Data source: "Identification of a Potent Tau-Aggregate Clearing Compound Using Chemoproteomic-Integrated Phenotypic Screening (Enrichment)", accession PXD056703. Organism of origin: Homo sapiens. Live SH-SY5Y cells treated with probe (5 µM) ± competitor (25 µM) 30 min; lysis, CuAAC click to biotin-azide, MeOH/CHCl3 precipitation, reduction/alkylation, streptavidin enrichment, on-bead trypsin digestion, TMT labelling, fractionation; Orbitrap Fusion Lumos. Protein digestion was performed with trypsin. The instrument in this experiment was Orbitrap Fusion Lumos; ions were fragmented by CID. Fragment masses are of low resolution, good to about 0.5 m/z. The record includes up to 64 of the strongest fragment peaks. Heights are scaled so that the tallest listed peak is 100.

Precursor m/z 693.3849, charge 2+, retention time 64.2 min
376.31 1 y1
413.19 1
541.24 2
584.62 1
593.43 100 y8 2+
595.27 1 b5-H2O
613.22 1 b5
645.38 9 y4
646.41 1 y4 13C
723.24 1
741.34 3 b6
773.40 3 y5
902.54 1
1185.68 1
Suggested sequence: TVPWEQPATK[TMT6plex]
Confidence: very high
Modifications: a TMT 6/10/11-plex tag on K10 | Theoretical neutral mass: 1384.7554 Da | Protein's organism: Homo sapiens | Measured neutral mass: 1384.755 Da